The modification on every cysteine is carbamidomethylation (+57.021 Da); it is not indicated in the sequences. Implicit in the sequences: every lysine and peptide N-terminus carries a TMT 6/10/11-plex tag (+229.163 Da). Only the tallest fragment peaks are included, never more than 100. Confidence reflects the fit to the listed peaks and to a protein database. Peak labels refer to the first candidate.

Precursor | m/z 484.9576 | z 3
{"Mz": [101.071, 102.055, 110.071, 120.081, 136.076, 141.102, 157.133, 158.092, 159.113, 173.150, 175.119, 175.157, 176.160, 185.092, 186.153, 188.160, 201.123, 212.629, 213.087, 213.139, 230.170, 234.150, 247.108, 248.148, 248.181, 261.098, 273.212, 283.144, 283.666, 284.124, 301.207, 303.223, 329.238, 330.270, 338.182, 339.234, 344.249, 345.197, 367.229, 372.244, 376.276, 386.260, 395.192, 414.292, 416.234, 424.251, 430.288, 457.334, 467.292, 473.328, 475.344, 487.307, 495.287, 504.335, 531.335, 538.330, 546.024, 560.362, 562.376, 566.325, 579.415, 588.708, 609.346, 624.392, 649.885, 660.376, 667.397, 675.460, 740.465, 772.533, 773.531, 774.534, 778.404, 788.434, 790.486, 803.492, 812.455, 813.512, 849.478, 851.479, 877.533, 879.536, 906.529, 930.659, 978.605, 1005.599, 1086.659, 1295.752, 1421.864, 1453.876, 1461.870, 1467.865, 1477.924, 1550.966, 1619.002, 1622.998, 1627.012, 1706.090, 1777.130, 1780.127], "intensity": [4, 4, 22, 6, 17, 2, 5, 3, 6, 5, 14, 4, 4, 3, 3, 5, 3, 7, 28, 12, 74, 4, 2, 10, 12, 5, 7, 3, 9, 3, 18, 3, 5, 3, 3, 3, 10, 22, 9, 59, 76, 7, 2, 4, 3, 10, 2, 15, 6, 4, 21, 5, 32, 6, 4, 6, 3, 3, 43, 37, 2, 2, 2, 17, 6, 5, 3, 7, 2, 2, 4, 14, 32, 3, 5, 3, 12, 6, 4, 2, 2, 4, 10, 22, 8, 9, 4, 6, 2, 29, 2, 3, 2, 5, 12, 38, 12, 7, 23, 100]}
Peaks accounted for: 376.276 y1+ | 475.344 y2+ | 562.376 y3+ | 675.460 y4+ | 790.486 y5+ | 367.229 b1+ | 424.251 b2+ | 212.629 b2++ | 495.287 b3+ | 248.148 b3++ | 566.325 b4+ | 283.666 b4++ | 778.404 b6+ | 457.334 y2-H2O+ | 339.234 a1+ | 467.292 a3+ | 538.330 a4+ | 284.124 int APD | 110.071 H immonium | 230.170 cleaved tag
Possible identities:
- HGAAPDISVK, 0.99
Share of listed intensity explained: 37%; Bonds covered: 9 of 9; Protein match: Neuroblast differentiation-associated protein AHNAK (AHNAK, Q09666); Position in protein: 5535-5544; Organism: Homo sapiens; Observed mass: 1451.851 Da; Stretches of unproven order: none

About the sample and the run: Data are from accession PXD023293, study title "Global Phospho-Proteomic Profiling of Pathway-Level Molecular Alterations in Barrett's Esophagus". Sampled organism(s): Homo sapiens. Recorded for this sample: material: esophageal biopsy; multiplexed: Barrett's esophagus, paired adjacent normal and non-Barrett's control biopsies. The peptides result from digestion with trypsin. The instrument was Q Exactive HF-X. The peak lists were processed by MaxQuant, which moves fragments of known charge to their 1+ m/z.